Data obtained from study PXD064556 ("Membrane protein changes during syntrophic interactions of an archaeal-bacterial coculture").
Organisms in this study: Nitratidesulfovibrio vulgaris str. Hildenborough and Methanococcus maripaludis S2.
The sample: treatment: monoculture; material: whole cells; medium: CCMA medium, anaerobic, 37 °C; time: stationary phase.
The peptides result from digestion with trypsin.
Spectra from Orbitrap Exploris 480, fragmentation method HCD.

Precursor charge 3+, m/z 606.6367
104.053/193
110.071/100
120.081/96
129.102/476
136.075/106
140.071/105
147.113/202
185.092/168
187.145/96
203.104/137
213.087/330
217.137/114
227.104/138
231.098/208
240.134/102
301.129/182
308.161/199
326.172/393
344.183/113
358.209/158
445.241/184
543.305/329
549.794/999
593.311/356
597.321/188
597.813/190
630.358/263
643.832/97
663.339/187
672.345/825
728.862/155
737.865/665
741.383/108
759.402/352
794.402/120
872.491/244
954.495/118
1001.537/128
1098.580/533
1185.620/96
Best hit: ETIMGTSPEIEGKSPNK
Certainty: 99%
PTMs: none | Cleavages seen: 13 of 16 | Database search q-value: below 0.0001 | Protein: Elongation factor 2 (fusA, Q6LXI2) | Protein positions: 471-487 | Order not shown by the fragments: E1-T2, G12-K13, P15-N16
Assigned peaks: 104.053 imm(M) | 129.102 y_1-H2O | 147.113 y_1 | 185.092 int(SP) | 203.104 a_2 | 213.087 b_2-H2O | 227.104 int(PE) | 231.098 b_2 | 326.172 b_3-H2O | 344.183 b_3 | 358.209 y_3 | 445.241 y_4 | 549.794 y_10^2 | 593.311 y_11^2 | 630.358 y_6 | 643.832 y_12^2 | 663.339 y_13-H2O^2 | 672.345 y_13^2 | 728.862 y_14-H2O^2 | 737.865 y_14^2 | 759.402 y_7 | 794.402 y_15^2 | 872.491 y_8 | 1001.537 y_9 | 1098.580 y_10 | 1185.620 y_11